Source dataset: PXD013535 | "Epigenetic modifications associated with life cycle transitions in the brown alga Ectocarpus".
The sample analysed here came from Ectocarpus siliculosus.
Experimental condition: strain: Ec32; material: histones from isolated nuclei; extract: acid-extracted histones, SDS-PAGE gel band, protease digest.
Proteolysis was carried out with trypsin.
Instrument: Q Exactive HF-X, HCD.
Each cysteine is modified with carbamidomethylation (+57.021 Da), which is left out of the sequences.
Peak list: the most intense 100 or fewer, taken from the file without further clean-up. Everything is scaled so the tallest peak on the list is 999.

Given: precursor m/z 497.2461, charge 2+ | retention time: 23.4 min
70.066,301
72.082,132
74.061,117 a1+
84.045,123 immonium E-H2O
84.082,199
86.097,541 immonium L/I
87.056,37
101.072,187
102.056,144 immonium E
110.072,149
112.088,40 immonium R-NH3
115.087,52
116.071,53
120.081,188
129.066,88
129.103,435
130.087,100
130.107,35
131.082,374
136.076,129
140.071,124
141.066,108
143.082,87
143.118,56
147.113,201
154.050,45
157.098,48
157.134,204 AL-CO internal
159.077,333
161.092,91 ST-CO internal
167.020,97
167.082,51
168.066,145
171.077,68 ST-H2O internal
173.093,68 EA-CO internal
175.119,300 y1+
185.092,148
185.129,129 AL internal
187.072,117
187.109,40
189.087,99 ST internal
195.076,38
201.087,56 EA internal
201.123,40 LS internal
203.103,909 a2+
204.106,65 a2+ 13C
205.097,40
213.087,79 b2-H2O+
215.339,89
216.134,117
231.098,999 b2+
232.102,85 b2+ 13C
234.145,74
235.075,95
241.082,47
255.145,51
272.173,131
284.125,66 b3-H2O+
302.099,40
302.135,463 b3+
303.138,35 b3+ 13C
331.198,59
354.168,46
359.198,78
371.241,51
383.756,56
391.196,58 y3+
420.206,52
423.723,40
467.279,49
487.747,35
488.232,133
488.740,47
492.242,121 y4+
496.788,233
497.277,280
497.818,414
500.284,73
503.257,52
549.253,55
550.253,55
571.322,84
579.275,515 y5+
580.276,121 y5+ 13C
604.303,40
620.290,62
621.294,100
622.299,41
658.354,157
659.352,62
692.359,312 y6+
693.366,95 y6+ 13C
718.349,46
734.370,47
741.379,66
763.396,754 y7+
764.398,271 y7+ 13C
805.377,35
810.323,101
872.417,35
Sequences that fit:
- TEALSTSER: almost certain, 99%
Modified residues: none
Chemical formula: C39H68N12O18
Monoisotopic mass: 992.4775 Da
Share of listed intensity explained: 48%
Bond coverage: 6 of 8
Protein match: Uncharacterized protein (Esi_0166_0071, D7FMD3)
Position in protein: 135-143
Measured neutral mass: 992.478 Da